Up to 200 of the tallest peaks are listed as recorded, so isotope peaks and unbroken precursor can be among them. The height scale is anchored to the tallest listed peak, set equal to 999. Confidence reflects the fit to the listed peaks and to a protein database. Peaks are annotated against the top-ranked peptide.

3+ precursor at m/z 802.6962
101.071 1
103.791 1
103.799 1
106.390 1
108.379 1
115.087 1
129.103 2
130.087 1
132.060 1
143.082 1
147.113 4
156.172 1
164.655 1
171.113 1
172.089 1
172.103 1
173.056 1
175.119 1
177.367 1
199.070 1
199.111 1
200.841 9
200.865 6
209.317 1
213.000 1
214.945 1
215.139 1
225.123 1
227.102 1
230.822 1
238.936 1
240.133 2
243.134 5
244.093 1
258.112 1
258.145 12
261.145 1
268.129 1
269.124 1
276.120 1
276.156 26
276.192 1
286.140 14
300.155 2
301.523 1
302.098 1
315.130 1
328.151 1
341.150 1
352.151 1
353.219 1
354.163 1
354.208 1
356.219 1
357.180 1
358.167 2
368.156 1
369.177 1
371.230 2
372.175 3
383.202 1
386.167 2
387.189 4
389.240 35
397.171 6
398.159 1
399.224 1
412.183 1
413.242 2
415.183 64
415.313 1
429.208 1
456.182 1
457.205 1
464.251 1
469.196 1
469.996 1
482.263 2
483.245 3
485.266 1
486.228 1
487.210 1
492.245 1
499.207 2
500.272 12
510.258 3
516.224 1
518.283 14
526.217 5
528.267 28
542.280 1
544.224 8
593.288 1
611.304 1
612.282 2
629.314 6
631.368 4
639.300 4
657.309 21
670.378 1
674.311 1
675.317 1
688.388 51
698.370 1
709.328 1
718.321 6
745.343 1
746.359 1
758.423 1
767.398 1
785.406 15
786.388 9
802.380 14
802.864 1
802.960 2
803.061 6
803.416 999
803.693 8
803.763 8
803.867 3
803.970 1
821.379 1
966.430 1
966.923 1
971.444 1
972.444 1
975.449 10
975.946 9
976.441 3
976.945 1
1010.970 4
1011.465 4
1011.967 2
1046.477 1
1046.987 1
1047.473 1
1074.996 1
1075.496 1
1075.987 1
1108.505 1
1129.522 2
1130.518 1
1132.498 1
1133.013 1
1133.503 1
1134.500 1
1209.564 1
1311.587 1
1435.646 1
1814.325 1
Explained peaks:
175.119	y1 +R
674.311	y6
745.343	y7 +A
971.444	y9 +PE
486.228	y9^2+
1129.522	y11 +GT
975.449	y18^2+
1010.970	y19^2+ +A
1046.477	y20^2+ +A
1074.996	y21^2+ +G
1132.498	y22^2+ +D
143.082	b2 +AA
258.112	b3 +D
315.130	b4 +G
386.167	b5 +A
457.205	b6 +A
639.300	b13^2+
1435.646	b15 +GT
718.321	b15^2+
966.430	y18-H2O^2+
368.156	b5-H2O
821.379	b9-H2O
709.328	b15-H2O^2+
115.087	a2
429.208	a6
972.444	y9 13C
975.946	y18^2+ 13C
976.441	y18^2+ 13C2
976.945	y18^2+ 13C3
1011.465	y19^2+ 13C
1011.967	y19^2+ 13C2
1046.987	y20^2+ 13C
1075.496	y21^2+ 13C
1130.518	y11 13C
Putative peptide: AADGAAPERPPEDGTPEAPGEESR - 0.90
Mods: none | Molecular formula: C98H152N30O41 | Precursor mass error: -2.6 ppm | Explained intensity: 4% | Cleavages seen: 10 of 23 | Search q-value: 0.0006 | From protein: Solute carrier family 18 member B1 (SLC18B1, A0A8V0XGM3) | Precursor neutral mass: 2405.067 Da | Residues whose order the peaks leave open: P7-D13, G14-T15, P16-E17, P19-S23

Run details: Experimental condition: organism: Gallus gallus; fraction: high-pH fraction 7. Proteolysis: trypsin. MS2 spectra: HCD, acquired on Q Exactive.